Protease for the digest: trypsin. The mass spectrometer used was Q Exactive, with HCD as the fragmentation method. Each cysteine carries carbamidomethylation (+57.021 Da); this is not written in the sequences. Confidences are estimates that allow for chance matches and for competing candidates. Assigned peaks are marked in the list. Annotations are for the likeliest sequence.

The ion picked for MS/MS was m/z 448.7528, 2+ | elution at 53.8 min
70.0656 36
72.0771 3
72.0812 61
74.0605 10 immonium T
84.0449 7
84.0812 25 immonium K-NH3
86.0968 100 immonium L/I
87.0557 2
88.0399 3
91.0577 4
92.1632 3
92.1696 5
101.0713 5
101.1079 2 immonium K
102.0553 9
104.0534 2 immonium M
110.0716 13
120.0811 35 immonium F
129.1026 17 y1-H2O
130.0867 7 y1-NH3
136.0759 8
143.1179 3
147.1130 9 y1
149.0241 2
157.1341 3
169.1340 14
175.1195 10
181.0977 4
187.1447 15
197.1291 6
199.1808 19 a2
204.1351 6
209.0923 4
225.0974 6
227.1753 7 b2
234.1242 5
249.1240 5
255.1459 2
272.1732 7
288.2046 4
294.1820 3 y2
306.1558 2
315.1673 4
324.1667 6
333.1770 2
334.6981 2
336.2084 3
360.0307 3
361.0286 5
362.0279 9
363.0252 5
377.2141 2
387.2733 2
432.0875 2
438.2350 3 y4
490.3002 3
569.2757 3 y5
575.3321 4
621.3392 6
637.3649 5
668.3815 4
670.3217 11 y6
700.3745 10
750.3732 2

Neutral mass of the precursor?
895.491 Da; that is (m/z − 1.00728) times 2.

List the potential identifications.
LLTMGSFK
Assignment confidence: 99%